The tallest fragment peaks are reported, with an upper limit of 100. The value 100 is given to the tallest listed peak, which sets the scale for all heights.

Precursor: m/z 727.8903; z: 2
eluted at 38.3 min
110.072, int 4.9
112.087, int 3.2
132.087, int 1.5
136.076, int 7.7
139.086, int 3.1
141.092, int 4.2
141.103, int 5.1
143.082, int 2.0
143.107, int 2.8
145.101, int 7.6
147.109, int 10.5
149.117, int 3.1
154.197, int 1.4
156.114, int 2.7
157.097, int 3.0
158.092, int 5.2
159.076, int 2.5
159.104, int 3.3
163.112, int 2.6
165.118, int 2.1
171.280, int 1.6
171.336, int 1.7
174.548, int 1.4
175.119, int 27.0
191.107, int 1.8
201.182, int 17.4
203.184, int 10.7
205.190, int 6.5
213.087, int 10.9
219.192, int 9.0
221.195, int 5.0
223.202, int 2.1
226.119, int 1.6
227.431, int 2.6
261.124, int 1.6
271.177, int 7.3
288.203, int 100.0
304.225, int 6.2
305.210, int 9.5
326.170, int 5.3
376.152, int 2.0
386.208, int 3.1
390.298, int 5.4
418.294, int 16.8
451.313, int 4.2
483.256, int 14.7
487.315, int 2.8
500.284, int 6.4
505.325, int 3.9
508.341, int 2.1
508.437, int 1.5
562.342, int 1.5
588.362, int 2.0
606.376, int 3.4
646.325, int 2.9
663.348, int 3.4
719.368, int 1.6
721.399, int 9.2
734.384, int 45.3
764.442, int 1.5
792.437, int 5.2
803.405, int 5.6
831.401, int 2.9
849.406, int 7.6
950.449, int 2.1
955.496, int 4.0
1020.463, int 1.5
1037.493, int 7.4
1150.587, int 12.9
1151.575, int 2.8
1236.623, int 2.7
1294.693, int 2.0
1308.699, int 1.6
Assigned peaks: 175.12 [y1], 288.20 [y2], 500.28 [y4], 663.35 [y5], 734.38 [y6], 849.41 [y7], 950.45 [y8], 1037.49 [y9], 418.29 [b1], 505.33 [b2], 606.38 [b3], 721.40 [b4], 792.44 [b5], 955.50 [b6], 158.09 [y1-NH3], 271.18 [y2-NH3], 386.21 [y3-NH3], 483.26 [y4-NH3], 646.33 [y5-NH3], 831.40 [y7-H2O], 1020.46 [y9-NH3], 487.32 [b2-H2O], 588.36 [b3-H2O], 390.30 [a1], 764.44 [a5], 719.37 [precursor-NH3^2+], 213.09 [internal-PD], 261.12 [internal-YP], 326.17 [internal-PDL], 376.15 [internal-YPD], 112.09 [imm R-NH3], 136.08 [imm Y], 305.21 [intact tag]
Peptide: [+304.2054]-LSTN[+0.9840]AYPDLR [near certain]
Mods: an iTRAQ 8-plex tag on the N-terminus and deamidation on N4; Explained intensity: 67%; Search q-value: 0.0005; Measured neutral mass: 1453.766 Da; Stretches of unproven order: P7-D8

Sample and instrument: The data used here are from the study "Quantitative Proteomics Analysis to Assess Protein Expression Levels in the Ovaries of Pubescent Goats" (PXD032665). Derived from Capra hircus. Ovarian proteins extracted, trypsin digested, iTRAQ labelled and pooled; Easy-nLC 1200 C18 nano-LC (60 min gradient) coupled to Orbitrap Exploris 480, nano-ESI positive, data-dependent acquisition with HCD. Recorded for this sample: strain: Anhui white goat; material: ovary; itraq mix: prepubertal and pubertal ovaries. The sample was digested using trypsin.